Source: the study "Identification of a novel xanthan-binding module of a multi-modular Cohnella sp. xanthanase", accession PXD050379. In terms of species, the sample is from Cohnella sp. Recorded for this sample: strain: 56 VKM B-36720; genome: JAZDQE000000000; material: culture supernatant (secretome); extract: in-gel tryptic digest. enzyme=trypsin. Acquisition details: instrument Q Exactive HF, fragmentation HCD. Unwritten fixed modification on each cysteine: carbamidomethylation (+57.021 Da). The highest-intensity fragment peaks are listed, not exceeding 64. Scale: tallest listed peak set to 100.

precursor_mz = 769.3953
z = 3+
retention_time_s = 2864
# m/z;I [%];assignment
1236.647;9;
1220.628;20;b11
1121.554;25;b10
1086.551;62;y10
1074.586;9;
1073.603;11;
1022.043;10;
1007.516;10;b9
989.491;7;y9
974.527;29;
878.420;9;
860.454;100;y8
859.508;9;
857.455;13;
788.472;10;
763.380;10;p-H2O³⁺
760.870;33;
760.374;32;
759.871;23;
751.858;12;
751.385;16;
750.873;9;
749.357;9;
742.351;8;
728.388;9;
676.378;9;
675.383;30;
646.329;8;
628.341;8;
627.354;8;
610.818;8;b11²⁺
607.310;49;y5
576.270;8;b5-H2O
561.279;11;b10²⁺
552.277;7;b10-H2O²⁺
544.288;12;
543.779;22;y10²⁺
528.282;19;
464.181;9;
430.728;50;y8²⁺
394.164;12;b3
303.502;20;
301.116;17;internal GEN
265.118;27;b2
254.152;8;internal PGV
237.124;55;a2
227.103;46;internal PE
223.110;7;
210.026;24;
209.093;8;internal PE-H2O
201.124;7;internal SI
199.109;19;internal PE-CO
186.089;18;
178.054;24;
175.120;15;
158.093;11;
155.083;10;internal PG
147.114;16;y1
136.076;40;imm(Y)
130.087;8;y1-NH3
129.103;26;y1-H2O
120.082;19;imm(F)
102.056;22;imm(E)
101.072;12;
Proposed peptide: TYESIVKGENVPEPGVPESFK - 0.90
PTMs: none
Molecular formula: C104H160N24O35
Cleavages seen: 9 of 20
Order not shown by the fragments: T1-Y2, S4-E9, P14-V16, P17-F20